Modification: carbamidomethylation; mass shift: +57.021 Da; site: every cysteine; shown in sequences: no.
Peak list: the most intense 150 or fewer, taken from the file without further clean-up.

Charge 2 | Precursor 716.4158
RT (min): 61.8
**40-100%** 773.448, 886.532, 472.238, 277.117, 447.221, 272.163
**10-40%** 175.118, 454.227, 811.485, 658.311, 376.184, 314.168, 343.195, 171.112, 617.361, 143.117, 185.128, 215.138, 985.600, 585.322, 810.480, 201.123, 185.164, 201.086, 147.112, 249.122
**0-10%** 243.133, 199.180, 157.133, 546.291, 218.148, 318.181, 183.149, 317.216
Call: AVFEVLGVSNVVAK
Conf.: very strong
Modified residues: none; Chemical formula: C66H110N16O19; Explained intensity: 43%; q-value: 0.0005
Annotation: 143.117 is a2, 147.112 is y1, 171.112 is b2, 201.123 is y2-NH3, 218.148 is y2, 317.216 is y3, 318.181 is b3, 376.184 is int VFE, 447.221 is b4, 546.291 is b5, 617.361 is y6, 773.448 is y8, 886.532 is y9, 985.600 is y10

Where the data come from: Peptides were produced with trypsin as the protease. Analysis was carried out on Q Exactive HF.